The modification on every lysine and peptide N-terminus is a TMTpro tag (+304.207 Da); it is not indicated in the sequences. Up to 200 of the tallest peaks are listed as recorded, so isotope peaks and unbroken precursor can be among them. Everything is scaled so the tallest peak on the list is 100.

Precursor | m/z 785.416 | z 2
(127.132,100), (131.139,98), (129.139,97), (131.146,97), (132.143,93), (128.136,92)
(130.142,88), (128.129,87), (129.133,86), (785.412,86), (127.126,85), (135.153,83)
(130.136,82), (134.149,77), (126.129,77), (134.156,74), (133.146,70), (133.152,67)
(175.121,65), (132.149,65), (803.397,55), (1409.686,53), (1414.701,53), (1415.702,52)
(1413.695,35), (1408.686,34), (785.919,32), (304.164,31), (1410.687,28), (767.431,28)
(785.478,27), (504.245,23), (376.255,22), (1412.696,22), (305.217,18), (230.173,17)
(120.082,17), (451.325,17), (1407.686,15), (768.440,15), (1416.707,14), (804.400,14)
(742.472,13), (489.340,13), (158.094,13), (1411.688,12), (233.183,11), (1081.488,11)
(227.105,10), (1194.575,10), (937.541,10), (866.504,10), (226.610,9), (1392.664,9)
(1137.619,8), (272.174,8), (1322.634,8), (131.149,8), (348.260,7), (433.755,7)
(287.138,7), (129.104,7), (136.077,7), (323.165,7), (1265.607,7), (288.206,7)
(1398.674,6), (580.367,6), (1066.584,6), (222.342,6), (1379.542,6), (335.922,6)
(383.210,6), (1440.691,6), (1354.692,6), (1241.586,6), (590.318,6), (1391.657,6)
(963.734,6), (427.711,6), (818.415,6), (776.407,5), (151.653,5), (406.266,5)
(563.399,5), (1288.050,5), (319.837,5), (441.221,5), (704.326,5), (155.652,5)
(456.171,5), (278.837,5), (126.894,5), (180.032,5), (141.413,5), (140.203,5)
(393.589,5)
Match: ALYDVAEAEER
Confidence: 99%
Modified residues: only the fixed ones
Monoisotopic mass: 1568.8007 Da
Matched intensity: 76%
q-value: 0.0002
Protein match: Metabotropic glutamate receptor 5 (Grm5, Q3UVX5)
Position in protein: 995-1005
Taxon: Mus musculus
Neutral mass: 1568.817 Da
Ions assigned: 126.13: tag reporter; 127.13: tag reporter; 127.13: tag reporter; 128.13: tag reporter; 128.14: tag reporter; 129.13: tag reporter; 129.14: tag reporter; 130.14: tag reporter; 130.14: tag reporter; 131.14: tag reporter; 131.15: tag reporter; 131.15: tag reporter; 132.14: tag reporter; 132.15: tag reporter; 133.15: tag reporter; 133.15: tag reporter; 134.15: tag reporter; 134.16: tag reporter; 135.15: tag reporter; 136.08: Y immonium; 158.09: y1-NH3; 175.12: y1; 287.14: y2-NH3; 304.16: y2; 305.22: cleaved tag; 348.26: a1; 376.26: b1; 489.34: b2; 504.25: y4; 704.33: y6; 767.43: b4; 768.44: b4 13C; 776.41: p-H2O++; 785.41: p++; 785.92: p++ 13C; 803.40: y7; 804.40: y7 13C; 866.50: b5; 937.54: b6; 1066.58: b7; 1081.49: y9; 1137.62: b8; 1194.58: y10

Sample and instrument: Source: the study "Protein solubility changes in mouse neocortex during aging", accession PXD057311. The sample analysed here came from Mus musculus. Protease used: trypsin. The mass spectrometer used was Orbitrap Exploris 480, with HCD as the fragmentation method.